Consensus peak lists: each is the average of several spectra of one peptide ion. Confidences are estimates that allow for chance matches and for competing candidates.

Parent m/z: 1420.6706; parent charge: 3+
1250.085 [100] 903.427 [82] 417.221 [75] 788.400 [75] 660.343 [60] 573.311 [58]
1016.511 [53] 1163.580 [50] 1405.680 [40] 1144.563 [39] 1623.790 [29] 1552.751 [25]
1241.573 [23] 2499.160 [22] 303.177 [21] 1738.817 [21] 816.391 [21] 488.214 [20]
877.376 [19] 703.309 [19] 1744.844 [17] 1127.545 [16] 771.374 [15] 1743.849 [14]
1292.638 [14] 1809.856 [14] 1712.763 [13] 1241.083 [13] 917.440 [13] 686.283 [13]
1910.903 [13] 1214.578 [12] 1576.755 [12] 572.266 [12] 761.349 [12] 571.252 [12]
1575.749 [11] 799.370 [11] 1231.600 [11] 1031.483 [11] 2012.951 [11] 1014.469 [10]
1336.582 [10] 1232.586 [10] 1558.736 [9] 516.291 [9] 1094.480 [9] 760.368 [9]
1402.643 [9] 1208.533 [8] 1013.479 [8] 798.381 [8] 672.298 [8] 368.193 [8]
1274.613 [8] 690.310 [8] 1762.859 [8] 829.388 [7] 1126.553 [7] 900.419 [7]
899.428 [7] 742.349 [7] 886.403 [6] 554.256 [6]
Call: NASLGEMITNLSGMGVSVPN[Deamidated]GFATTADAFNQFLDQSGVNQR
Confidence: high
Not ruled out: none close
Modified residues: deamidation on N20
Molecular formula: C181H283N51O64S2
Fragment assignments:
303.177 → y2
368.193 → b4-18
417.221 → y3
488.214 → int(PN[Deamidated]GFA)
516.291 → y4
554.256 → b6-18
572.266 → b6
573.311 → y5
660.343 → y6
686.283 → b7-17
703.309 → b7
771.374 → y7-17
788.400 → y7
798.381 → b8-18
799.370 → b8-17
816.391 → b8
886.403 → y8-17
899.428 → b9-18
900.419 → b9-17
903.427 → y8
917.440 → b9
1013.479 → b10-18
1016.511 → y9
1031.483 → b10
1126.553 → b11-18
1127.545 → b11-17
1144.563 → b11
1163.580 → y10
1214.578 → b12-17
1231.600 → b12
1232.586 → b12 M+1
1241.083 → y23-18(2+)
1241.573 → y23-17(2+)
1250.085 → y23(2+)
1274.613 → y11-17
1402.643 → b14-17
1405.680 → y12
1552.751 → y13
1558.736 → y30(2+)
1575.749 → b16
1576.755 → b16 M+1
1623.790 → y14
1738.817 → y15
1743.849 → b18-18
1744.844 → b18-18 M+1
1809.856 → y16
1910.903 → y17
2012.951 → b21-18
2499.160 → y23

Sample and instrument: Sample: Escherichia coli. Fragmentation = HCD.